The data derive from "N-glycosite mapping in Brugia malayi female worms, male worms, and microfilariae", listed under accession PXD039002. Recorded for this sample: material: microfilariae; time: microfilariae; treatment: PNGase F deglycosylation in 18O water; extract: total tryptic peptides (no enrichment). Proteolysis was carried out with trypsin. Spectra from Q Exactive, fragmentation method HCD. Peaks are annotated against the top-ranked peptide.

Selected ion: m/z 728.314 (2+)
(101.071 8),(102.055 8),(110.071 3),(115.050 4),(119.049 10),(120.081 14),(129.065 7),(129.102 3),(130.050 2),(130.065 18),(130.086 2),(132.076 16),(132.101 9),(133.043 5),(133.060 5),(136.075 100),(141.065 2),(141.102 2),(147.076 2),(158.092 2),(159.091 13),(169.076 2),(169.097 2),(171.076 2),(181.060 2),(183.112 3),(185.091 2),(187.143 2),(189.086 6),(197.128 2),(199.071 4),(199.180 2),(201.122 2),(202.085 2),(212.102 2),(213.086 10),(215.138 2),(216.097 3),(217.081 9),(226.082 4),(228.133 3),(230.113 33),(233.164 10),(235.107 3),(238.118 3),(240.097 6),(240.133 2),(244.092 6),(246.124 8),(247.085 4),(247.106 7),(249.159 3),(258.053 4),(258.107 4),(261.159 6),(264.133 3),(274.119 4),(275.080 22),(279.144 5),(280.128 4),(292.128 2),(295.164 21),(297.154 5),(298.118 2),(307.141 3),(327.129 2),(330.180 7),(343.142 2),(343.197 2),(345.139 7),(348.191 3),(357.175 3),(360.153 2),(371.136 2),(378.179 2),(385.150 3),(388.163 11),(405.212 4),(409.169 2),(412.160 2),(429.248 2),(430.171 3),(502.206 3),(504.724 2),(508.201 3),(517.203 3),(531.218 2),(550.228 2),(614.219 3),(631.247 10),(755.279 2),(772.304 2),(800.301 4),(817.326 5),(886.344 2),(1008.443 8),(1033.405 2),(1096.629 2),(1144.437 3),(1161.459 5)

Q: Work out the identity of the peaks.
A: 132.101 -> y1 | 295.164 -> y2 | 275.080 -> b2 | 388.163 -> b3 | 502.206 -> b4 | 631.247 -> b5 | 817.326 -> b6 | 1033.405 -> b8 | 1161.459 -> b9 | 405.212 -> y3-H2O | 258.053 -> b2-NH3 | 371.136 -> b3-NH3 | 614.219 -> b5-NH3 | 800.301 -> b6-NH3 | 886.344 -> b7-H2O | 1144.437 -> b9-NH3 | 247.085 -> a2 | 327.129 -> internal SEQ-H2O | 345.139 -> internal SEQ | 357.175 -> internal LNE | 412.160 -> internal NEW-H2O | 430.171 -> internal NEW | 508.201 -> internal SEQY | 517.203 -> internal C[+57.0215]LNE | 531.218 -> internal WSEQ | 101.071 -> immonium Q | 102.055 -> immonium E | 133.043 -> immonium C(cam) | 136.075 -> immonium Y | 159.091 -> immonium W

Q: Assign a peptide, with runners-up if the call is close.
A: NC[+57.0215]LNEWSEQYI
Estimated confidence: very high, 99%

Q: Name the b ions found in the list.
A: b2, b3, b4, b5, b6, b8 and b9.

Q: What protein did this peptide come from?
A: Barrier-to-autointegration factor 1 (Bma-baf-1, A0A0K0J385), residues 80 to 90.

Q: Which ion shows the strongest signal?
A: The identity of the m/z 136.075 peak is immonium Y: the immonium ion of tyrosine.